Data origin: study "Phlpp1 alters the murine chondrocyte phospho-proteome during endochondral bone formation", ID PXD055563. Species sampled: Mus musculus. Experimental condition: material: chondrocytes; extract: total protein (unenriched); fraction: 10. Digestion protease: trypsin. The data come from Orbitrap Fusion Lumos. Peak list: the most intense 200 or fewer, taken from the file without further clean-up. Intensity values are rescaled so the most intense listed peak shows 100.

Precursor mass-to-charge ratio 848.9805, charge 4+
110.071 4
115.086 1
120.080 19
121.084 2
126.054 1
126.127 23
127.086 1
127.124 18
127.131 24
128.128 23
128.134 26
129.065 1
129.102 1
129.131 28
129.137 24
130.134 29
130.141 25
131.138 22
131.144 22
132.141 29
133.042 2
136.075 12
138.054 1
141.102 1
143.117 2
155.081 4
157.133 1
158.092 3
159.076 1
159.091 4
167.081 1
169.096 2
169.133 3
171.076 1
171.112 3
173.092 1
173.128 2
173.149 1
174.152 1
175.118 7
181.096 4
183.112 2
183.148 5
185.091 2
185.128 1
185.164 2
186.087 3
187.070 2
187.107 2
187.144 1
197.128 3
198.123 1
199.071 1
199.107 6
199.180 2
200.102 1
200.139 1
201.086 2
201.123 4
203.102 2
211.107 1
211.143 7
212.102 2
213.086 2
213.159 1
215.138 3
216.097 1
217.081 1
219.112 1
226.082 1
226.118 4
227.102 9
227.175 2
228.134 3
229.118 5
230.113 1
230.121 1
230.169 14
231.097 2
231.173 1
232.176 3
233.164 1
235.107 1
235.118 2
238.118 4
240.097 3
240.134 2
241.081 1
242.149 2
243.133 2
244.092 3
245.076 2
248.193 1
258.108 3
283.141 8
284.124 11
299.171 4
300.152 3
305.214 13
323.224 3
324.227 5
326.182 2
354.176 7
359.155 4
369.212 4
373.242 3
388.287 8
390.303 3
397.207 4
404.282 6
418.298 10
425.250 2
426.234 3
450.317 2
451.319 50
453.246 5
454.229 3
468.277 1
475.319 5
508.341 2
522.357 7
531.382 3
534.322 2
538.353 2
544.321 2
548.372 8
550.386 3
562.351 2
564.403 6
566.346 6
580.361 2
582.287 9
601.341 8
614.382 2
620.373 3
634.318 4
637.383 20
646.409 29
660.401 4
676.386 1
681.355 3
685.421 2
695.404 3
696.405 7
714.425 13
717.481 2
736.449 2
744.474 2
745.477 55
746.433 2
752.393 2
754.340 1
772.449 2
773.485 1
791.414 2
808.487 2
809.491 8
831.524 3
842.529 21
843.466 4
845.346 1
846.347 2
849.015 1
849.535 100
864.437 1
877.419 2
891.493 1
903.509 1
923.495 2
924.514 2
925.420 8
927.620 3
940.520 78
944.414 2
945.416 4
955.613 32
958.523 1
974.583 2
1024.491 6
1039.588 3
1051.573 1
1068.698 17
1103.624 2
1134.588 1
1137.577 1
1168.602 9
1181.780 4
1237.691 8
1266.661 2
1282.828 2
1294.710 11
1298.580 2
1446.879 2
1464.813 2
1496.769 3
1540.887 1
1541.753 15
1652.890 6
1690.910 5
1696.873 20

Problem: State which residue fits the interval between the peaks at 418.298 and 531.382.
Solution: Measured gap 113.084 versus residue mass 113.084: a match to leucine or isoleucine (L/I).

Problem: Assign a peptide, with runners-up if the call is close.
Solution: [+304.2071]-LLDVPILLTEQYPEGLGPTVPELGAQGIR (secure)

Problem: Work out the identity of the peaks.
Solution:
  126.127 reporter ion
  127.086 internal-GP-CO
  127.124 reporter ion
  127.131 reporter ion
  128.128 reporter ion
  128.134 reporter ion
  129.065 internal-GA
  129.131 reporter ion
  129.137 reporter ion
  130.134 reporter ion
  130.141 reporter ion
  131.138 reporter ion
  131.144 reporter ion
  132.141 reporter ion
  136.075 imm(Y)
  143.117 internal-GL-CO
  155.081 internal-GP
  158.092 y_1-NH3
  159.076 internal-EG-CO
  169.133 internal-VP-CO
  171.112 internal-GL
  173.128 internal-TV-CO
  175.118 y_1
  181.096 internal-PT-H2O
  183.112 internal-TV-H2O
  183.148 internal-PI-CO
  186.087 internal-QG
  187.070 internal-EG
  187.144 internal-LT-CO
  197.128 internal-VP
  199.107 internal-PT
  199.180 internal-IL-CO
  200.102 internal-AQ
  201.123 internal-TV
  203.102 internal-TE-CO
  211.143 internal-PI
  213.086 internal-TE-H2O
  215.138 internal-LT
  227.102 internal-PE
  227.175 internal-IL
  228.134 internal-GLG
  229.118 internal-LD
  230.113 internal-EQ-CO
  230.121 internal-LD 13C
  231.097 internal-TE
  240.097 internal-EQ-H2O
  242.149 internal-LGA
  243.133 internal-EL
  258.108 internal-EQ
  284.124 internal-PEG
  299.171 internal-QGI
  305.214 tag ion
  324.227 internal-PIL
  359.155 internal-TEQ
  369.212 internal-LGPT
  390.303 a_1
  397.207 internal-PEGL
  418.298 b_1
  454.229 internal-PEGLG
  531.382 b_2
  544.321 y_5
  601.341 y_6
  646.409 b_3
  714.425 y_7
  717.481 a_4
  745.477 b_4
  842.529 b_5
  843.466 y_8
  923.495 y_9-NH3
  927.620 a_6
  940.520 y_9
  955.613 b_6
  1039.588 y_10
  1068.698 b_7
  1181.780 b_8
  1237.691 y_12
  1282.828 b_9
  1294.710 y_13
  1464.813 y_15
  1690.910 y_17

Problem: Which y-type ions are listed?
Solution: y1, y5, y6, y7, y8, y9, y10, y12, y13, y15 and y17.

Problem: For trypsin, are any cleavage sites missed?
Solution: No missed sites.

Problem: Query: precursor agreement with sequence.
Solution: m/z (calc) = 848.9805; error = 0.0 ppm.